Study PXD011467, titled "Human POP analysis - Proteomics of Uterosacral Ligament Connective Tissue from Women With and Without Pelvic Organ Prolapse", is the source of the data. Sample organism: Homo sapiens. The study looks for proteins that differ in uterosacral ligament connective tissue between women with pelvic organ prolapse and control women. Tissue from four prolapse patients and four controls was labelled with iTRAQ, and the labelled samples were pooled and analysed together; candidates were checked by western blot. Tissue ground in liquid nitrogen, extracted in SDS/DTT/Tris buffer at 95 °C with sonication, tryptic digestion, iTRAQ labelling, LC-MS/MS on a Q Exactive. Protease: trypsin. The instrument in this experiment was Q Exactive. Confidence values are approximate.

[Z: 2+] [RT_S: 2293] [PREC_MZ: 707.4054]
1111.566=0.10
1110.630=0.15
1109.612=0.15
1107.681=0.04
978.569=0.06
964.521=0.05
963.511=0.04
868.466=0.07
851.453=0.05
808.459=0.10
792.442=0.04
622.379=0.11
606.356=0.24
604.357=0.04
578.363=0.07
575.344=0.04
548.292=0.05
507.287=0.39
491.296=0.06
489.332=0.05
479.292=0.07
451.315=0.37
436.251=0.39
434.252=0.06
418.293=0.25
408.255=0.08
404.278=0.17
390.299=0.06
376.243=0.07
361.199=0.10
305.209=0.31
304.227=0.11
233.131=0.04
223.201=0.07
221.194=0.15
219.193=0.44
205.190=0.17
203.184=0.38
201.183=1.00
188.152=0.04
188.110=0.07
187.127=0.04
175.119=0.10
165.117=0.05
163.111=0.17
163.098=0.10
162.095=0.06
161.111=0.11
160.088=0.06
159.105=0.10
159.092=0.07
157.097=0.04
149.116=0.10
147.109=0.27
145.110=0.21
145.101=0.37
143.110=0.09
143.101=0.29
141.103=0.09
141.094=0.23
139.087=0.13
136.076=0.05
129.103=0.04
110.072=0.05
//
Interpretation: [iTRAQ8plex]-MAVWGNK[iTRAQ8plex] (confidence 98%)
Modifications: an iTRAQ 8-plex tag on the N-terminus and an iTRAQ 8-plex tag on K7 | Chemical formula: C50[13C]14H104N16[15N]2O15S | Calculated mass: 1412.8060 Da | Mass error: -6.9 ppm | Share of listed intensity explained: 25% | Bond coverage: 5 of 6 | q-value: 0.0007 | Neutral mass: 1412.796 Da
Fragment matches: 159.092 imm. W; 305.209 whole tag; 408.255 a1; 436.251 b1; 451.315 y1; 479.292 a2; 507.287 b2; 578.363 a3; 606.356 b3; 622.379 y3; 792.442 b4; 808.459 y4; 978.569 y6